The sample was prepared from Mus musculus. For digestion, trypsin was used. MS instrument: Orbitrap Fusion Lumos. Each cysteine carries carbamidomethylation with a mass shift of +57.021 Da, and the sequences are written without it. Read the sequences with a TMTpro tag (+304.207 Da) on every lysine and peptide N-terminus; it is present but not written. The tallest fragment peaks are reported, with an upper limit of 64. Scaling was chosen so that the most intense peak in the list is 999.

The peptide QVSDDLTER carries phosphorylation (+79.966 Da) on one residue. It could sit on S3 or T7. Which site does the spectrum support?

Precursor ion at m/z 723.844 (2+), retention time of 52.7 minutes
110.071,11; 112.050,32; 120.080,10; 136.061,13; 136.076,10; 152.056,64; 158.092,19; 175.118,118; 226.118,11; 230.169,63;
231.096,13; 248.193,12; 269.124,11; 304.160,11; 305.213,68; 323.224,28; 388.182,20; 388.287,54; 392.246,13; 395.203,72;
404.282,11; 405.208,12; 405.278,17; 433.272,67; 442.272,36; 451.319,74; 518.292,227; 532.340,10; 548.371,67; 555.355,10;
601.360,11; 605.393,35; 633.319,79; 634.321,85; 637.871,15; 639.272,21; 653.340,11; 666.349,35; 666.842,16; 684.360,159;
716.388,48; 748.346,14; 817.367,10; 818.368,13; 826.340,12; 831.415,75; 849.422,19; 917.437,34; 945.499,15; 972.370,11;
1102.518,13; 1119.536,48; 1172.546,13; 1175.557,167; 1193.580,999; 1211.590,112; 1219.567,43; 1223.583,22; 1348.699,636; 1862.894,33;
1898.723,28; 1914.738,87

Fits S3, not T7: y4 at 518.292, y5 at 633.319 and y6 at 748.346. The peptide is QVS(ph)DDLTER; the site is S3.

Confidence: firm, 99%
Fragment ions:
m/z 518.29: y4
m/z 175.12: y1
m/z 633.32: y5
m/z 831.42: b5-H3PO4
m/z 305.21: whole tag
m/z 433.27: b1
m/z 716.39: b4-H3PO4
m/z 388.18: y3-NH3
m/z 158.09: y1-NH3
m/z 405.28: a1
m/z 748.35: y6
m/z 405.21: y3
m/z 601.36: b3-H3PO4
m/z 304.16: y2
m/z 817.37: y7-H3PO4
m/z 532.34: b2